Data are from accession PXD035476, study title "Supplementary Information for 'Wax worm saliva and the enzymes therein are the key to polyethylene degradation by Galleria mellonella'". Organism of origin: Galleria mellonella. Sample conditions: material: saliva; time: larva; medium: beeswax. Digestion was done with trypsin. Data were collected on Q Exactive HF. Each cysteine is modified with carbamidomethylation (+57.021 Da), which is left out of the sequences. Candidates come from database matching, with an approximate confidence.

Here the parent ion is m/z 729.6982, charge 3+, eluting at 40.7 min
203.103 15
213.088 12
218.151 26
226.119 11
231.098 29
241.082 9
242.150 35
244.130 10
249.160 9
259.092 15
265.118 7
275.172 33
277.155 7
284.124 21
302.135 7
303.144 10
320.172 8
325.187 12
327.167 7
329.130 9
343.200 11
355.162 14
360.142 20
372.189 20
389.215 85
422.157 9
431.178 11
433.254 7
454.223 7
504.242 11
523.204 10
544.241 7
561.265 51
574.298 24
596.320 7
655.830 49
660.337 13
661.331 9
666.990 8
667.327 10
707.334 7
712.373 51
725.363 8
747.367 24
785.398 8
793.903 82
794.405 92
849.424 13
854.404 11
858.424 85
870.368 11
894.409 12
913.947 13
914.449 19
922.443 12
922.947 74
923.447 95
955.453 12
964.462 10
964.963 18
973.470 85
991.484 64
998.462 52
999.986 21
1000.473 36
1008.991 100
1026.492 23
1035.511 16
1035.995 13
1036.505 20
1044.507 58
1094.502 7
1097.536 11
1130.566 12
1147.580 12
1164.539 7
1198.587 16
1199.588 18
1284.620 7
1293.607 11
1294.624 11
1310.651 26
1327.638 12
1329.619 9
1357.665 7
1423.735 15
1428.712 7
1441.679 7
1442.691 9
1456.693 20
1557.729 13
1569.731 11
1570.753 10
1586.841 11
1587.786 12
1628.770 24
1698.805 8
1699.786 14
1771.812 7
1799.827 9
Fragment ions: 218.151 y2 +AK; 275.172 y3 +G; 389.215 y4 +N; 504.242 y5 +D; 561.265 y6 +G; 660.337 y7 +V; 747.367 y8 +S; 991.484 y10 +PF; 1147.580 y11 +R; 574.298 y11(2+); 1310.651 y12 +Y; 655.830 y12(2+); 1423.735 y13 +L; 712.373 y13(2+); 793.903 y14(2+) +Y; 858.424 y15(2+) +E; 922.947 y16(2+) +E; 973.470 y17(2+) +T; 1008.991 y18(2+) +A; 1044.507 y19(2+) +A; 242.150 b3 +VAA; 343.200 b4 +T; 372.189 y4-NH3; 544.241 y6-NH3; 1130.566 y11-NH3; 785.398 y14-NH3(2+); 1698.805 y15-NH3; 849.424 y15-H2O(2+); 913.947 y16-H2O(2+); 964.462 y17-H2O(2+); 964.963 y17-NH3(2+); 999.986 y18-H2O(2+); 1000.473 y18-NH3(2+); 1035.511 y19-H2O(2+); 1035.995 y19-NH3(2+); 325.187 b4-H2O; 203.103 int TE-CO; 213.088 int TE-H2O; 226.119 int AAT-H2O; 231.098 int TE; 241.082 int EE-H2O; 244.130 int AAT; 249.160 int YL-CO; 259.092 int EE; 277.155 int YL; 284.124 int ATE-H2O; 302.135 int ATE; 320.172 int YR; 360.142 int TEE; 422.157 int EEY; 431.178 int ATEE; 433.254 int LYR; 523.204 int TEEY; 596.320 int YLYR; 794.405 y14(2+) isotope; 914.449 y16-H2O(2+) isotope; 923.447 y16(2+) isotope; 1036.505 y19-NH3(2+) isotope
Proposed peptide: VAATEEYLYRPFSVGDNGAK 0.99
PTMs: none
Elemental formula: C98H147N25O32
Precursor error: +3.8 ppm
Share of listed intensity explained: 77%
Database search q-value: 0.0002
Protein match: Apolipophorin isoform X1 (LOC113521068, A0A6J1X726)
Residues whose order the peaks leave open: P11-F12, A19-K20